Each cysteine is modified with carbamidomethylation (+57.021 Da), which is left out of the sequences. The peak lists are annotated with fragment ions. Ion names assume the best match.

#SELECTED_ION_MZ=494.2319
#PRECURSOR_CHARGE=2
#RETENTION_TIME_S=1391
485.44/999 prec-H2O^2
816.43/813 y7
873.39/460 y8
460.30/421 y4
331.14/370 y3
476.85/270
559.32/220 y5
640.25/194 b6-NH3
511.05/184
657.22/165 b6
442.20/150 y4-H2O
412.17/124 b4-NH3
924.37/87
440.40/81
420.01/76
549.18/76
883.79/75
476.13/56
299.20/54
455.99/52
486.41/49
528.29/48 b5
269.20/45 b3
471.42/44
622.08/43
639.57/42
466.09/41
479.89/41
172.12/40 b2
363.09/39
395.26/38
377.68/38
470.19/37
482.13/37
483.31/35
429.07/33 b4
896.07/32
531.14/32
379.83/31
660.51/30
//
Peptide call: NGPCVEPSK, 99%
Monoisotopic mass: 986.4491 Da
Precursor mass error: +0.1 ppm
Share of listed intensity explained: 72%
Cleavages seen: 6 of 8
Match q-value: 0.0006
Protein: Papilin (X975_21234, A0A8X6QDY1)
Location: 72-80
Observed mass: 986.449 Da
Stretches of unproven order: P7-K9

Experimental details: Organism(s): Nephila pilipes. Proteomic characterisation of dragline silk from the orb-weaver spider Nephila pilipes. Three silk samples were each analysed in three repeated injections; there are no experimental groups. Recorded for this sample: material: dragline silk. Proteins were digested with trypsin. MS instrument: LTQ Orbitrap. MS2 resolution: low (0.5 m/z tolerance).